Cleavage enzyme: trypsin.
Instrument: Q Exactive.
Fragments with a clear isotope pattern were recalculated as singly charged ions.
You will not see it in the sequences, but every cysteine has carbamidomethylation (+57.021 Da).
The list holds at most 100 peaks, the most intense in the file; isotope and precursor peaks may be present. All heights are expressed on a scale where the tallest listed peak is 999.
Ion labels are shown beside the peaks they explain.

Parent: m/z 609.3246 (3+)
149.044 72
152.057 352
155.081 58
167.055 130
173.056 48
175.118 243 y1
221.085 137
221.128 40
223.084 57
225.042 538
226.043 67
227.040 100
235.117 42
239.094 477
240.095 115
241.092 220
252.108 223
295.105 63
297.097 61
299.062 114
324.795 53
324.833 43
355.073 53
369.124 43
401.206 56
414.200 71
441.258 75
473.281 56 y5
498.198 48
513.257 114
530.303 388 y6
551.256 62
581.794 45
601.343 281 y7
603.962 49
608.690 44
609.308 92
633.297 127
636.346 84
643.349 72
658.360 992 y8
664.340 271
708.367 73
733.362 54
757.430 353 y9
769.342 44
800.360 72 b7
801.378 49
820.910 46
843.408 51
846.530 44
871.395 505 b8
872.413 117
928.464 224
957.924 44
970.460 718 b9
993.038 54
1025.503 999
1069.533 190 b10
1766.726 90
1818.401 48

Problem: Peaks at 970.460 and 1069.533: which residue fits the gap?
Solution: The gap equals 99.073 and corresponds to valine (V), which has a residue mass of 99.068.

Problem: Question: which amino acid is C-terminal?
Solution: R = arginine.

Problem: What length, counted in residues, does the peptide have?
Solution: The peptide has 19 residues.

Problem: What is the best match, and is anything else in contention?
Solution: VVDHAYDAVVVGAGGAGLR (0.99)

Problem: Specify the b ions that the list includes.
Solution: b7, b8, b9 and b10.